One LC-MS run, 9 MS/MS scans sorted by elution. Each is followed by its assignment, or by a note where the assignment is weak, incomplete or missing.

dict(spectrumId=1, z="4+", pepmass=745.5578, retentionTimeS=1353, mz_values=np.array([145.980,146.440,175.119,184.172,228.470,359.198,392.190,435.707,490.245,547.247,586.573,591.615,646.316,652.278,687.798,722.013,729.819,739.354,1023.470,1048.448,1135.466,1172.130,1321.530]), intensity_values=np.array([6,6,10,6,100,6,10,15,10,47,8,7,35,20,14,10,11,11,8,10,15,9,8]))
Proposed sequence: TRSSDVHSSGSSDAHM[Oxidation]DASGPSDSDMPSR
How sure: good, 90%
Precursor error: +0.6 ppm | Explained intensity: 48% | Neutral mass: 2978.202 Da
Marked peaks: b5 at 547.247; b6 at 646.316; b13++ at 652.278; y11 at 1135.466; b8++ at 435.707; b14++ at 687.798; y4 at 490.245; y1 at 175.119; b7++ at 392.190; y13 at 1321.530

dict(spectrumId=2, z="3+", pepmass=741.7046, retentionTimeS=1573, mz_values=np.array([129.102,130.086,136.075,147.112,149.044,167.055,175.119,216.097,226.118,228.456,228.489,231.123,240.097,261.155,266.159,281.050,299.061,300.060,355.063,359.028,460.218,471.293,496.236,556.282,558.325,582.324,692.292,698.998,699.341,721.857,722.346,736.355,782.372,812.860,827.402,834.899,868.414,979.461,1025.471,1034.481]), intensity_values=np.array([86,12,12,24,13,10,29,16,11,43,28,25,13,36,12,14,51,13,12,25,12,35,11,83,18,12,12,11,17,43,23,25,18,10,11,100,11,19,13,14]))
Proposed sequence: KHFEEHNSMNELKQPINK
How sure: good, 90%
Precursor error: +0.8 ppm | Explained intensity: 26% | Neutral mass: 2222.092 Da
Marked peaks: y1-H2O at 129.102; y2 at 261.155; y4 at 471.293; y1 at 147.112; y16++ at 979.461; y5-NH3 at 582.324; b2 at 266.159; b11++ at 692.292; y1-NH3 at 130.086; b14-NH3++ at 868.414

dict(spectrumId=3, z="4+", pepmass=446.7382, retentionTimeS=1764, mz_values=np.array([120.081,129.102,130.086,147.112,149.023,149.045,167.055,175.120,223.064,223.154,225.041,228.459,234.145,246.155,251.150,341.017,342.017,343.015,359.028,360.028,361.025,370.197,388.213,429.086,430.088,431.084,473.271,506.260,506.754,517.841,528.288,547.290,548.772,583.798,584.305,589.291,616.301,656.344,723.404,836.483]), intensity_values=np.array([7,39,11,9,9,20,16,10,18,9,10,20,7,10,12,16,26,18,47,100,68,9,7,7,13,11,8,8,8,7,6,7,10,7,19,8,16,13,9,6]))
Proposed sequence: QRVSGQVQALQNHYR
How sure: good, 90%
Precursor error: -0.0 ppm | Explained intensity: 7% | Neutral mass: 1782.924 Da
Marked peaks: b6 at 656.344; y1 at 175.120; y4 at 589.291; y8-NH3++ at 506.754; b5 at 528.288

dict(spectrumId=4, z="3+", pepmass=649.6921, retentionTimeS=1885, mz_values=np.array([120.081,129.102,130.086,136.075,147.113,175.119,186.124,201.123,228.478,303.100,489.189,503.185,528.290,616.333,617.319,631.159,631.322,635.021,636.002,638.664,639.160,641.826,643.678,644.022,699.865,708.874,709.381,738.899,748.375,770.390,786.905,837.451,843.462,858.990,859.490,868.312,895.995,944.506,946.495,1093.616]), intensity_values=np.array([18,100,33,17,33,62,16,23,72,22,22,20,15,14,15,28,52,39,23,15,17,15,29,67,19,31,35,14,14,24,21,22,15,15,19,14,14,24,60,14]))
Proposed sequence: RTARPGGGTPLLNGAGPGAAR
How sure: good, 90%
Precursor error: -0.7 ppm | Explained intensity: 19% | Neutral mass: 1946.054 Da
Marked peaks: precursor-NH3+++ at 644.022; y1 at 175.119; y9 at 770.390; y6 at 528.290; y12 at 1093.616; y20++ at 895.995; b16++ at 738.899

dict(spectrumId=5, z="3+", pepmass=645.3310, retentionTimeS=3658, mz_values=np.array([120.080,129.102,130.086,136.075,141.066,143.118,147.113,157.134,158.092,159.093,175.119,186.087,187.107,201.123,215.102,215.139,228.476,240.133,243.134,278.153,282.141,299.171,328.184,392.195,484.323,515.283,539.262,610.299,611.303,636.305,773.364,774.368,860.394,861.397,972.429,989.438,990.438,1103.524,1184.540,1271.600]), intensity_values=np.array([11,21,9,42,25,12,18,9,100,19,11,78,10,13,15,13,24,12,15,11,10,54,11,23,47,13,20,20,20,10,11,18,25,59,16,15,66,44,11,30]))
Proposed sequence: VDLVVHPSMDQNDPLVR
How sure: good, 90%
Precursor error: -0.8 ppm | Explained intensity: 29% | Neutral mass: 1932.971 Da
Marked peaks: y1-NH3 at 158.092; y4 at 484.323; y11 at 1271.600; b11++ at 611.303; y1-NH3 iso1 at 159.093; b14++ at 774.368; b2 at 215.102; y1 at 175.119; b3 at 328.184; a2 at 187.107; y11++ at 636.305
Probably mixed in: NALESYAFNMK, 2+, precursor 644.31. Ions: y1 at 147.113; b2 at 186.087; y2 at 278.153; b3 at 299.171; y3 at 392.195; y4 at 539.262; y5 at 610.299; y6 at 773.364; y7 at 860.394; y8 at 989.438

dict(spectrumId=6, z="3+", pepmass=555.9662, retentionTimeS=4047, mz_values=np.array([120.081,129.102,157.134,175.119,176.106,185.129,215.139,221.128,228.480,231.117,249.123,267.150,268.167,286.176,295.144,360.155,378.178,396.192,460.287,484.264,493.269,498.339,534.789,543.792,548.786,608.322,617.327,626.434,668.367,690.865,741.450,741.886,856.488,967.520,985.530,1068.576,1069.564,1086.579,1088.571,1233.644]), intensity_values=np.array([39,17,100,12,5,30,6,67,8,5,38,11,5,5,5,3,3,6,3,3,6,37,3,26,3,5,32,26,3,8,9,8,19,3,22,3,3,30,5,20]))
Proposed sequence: AITFFTEDDKPLLR
How sure: firm, 99%
Precursor error: -0.4 ppm | Explained intensity: 89% | Neutral mass: 1664.877 Da
Marked peaks: a2 at 157.134; int(TF-CO) at 221.128; imm(F) at 120.081; int(TF) at 249.123; y4 at 498.339; y10++ at 617.327; b2 at 185.129; y9 at 1086.579; y9++ at 543.792; y5 at 626.434; y8 at 985.530; y10 at 1233.644; y7 at 856.488; y1 at 175.119; int(FF-CO) at 267.150; y11++ at 690.865; y8++ at 493.269; int(TFF) at 396.192; int(IT) at 215.139; b3-H2O at 268.167; int(FF) at 295.144; y10-H2O++ at 608.322; b3 at 286.176; y8-H2O at 967.520; y9-H2O at 1068.576; y8-H2O++ at 484.264; y9-H2O++ at 534.789

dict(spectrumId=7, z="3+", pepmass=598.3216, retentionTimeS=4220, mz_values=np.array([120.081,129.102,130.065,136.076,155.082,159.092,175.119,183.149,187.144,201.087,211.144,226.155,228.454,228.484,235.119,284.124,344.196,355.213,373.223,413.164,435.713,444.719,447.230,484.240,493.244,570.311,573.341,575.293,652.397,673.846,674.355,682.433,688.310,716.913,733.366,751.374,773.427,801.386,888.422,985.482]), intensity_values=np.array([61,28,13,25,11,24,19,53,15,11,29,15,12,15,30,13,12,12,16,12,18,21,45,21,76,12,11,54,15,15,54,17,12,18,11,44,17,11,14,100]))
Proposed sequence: RNWIWTSYIINQAK
How sure: tentative, 60%
Neutral mass: 1791.943 Da
Marked peaks: y1-H2O at 129.102; imm(Y) at 136.076; imm(W) at 159.092; b4 at 570.311; y5 at 573.341
Probably mixed in: KPFPLVKPLPGEEPLFTIPHTQEAFR, 5+, precursor 598.53. Ions: y1 at 175.119; b2 at 226.155; b3 at 373.223; b6 at 682.433; y6 at 751.374; y8 at 985.482

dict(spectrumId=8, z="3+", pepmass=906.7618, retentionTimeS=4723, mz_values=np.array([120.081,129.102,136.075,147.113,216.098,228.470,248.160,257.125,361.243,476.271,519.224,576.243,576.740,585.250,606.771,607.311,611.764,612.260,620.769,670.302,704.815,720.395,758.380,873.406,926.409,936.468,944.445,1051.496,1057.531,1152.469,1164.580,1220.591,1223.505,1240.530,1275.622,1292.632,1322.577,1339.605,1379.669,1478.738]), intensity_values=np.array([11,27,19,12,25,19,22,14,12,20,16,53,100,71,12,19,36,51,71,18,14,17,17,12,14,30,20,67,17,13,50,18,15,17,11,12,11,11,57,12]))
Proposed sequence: QYSHHSSVQDAVSQLDSELMDITK
How sure: firm, 99%
Precursor error: +1.2 ppm | Explained intensity: 87% | Neutral mass: 2717.264 Da
Marked peaks: b10-NH3++ at 576.740; b10++ at 585.250; b11++ at 620.769; y9 at 1051.496; y12 at 1379.669; b10-H2O++ at 576.243; b11-NH3++ at 612.260; y10 at 1164.580; b11-H2O++ at 611.764; y8 at 936.468; y1-H2O at 129.102; int(SQ) at 216.098; y2 at 248.160; y4 at 476.271; imm(Y) at 136.075; y5 at 607.311; b12++ at 670.302; b11 at 1240.530; y6 at 720.395; b9-NH3++ at 519.224; b11-NH3 at 1223.505; b13-H2O++ at 704.815; b8 at 926.409; b10-NH3 at 1152.469; y3 at 361.243; y1 at 147.113; y11 at 1292.632; y13 at 1478.738; y11-NH3 at 1275.622; b12 at 1339.605; b12-NH3 at 1322.577
Probably mixed in: AANLLLGYKNPDQVYLADYGLSYR, 3+, precursor 906.47. Ions: b3 at 257.125; y6 at 758.380; y7 at 873.406; y8 at 944.445; y9 at 1057.531; y10 at 1220.591

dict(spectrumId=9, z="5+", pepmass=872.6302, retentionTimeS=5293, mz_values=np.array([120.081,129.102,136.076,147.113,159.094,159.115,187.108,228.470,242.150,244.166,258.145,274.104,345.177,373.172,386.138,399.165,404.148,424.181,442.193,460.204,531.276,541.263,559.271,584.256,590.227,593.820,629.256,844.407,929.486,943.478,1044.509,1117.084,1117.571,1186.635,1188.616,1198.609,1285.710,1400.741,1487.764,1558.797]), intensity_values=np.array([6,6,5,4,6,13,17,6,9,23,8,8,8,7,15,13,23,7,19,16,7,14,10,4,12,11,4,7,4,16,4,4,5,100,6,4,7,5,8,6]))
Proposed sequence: LQIDPVMAETLQMSQDYYDMESMVHADTRSFILKKPK
How sure: tentative, 60%
Neutral mass: 4358.115 Da
Marked peaks: y2 at 244.166; b2 at 242.150; imm(F) at 120.081; y1-H2O at 129.102; imm(Y) at 136.076; y20++ at 1198.609; y19++ at 1117.084; y1 at 147.113
Probably mixed in: SVASDVPEELDFLVPK, 2+, precursor 872.95. Ions: b2 at 187.108; b3 at 258.145; b4 at 345.177; b5 at 460.204; b6 at 559.271; y10 at 1186.635; y11 at 1285.710; y12 at 1400.741; y13 at 1487.764; y14 at 1558.797

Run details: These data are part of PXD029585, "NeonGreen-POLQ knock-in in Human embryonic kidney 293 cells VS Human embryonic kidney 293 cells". The specimen is from Homo sapiens. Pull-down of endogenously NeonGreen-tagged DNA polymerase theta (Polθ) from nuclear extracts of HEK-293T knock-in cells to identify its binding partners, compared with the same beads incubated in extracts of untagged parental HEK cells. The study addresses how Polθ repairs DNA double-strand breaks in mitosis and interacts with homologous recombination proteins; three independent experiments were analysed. Recorded for this sample: strain: HEK-293T; material: nuclear extract; extract: mNeonGreen-Trap immunoprecipitation. Protease: trypsin. Fragment spectra were generated by HCD and measured on Orbitrap Exploris 480.